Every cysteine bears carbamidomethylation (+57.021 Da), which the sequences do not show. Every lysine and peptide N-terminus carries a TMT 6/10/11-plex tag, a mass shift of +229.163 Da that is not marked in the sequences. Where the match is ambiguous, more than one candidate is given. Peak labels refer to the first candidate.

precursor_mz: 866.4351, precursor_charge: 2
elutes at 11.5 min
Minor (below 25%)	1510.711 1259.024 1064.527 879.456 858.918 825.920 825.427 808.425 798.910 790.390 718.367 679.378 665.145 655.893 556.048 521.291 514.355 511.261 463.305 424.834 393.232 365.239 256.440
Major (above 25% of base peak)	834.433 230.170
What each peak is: {"y(2) +SK": 463.305, "y(4) +SE": 679.378, "y(5) +E": 808.425, "y(6) +A": 879.456, "y(8) +NA": 1064.527, "b(1) +Y": 393.232, "b(2) +Q": 521.291, "b(4)-CH4SO": 718.367, "a(1)": 365.239, "prec-CH4SO++": 834.433, "tag ion": 230.170}
Sequences that fit:
* YQM[Oxidation]NAAESESK - very strong, 99%
Molecular formula: C67[13C]8H120N16[15N]2O26S | Share of listed intensity explained: 71% | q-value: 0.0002 | Precursor neutral mass: 1730.856 Da | Stretches of unproven order: N4-A5, S8-E9, S10-K11

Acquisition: The origin of the sample is Gallus gallus. Conditions of this sample: strain: specific-pathogen-free chicken; material: bursa of Fabricius; fraction: 5. Protease: trypsin. These are HCD spectra acquired on Q Exactive Plus.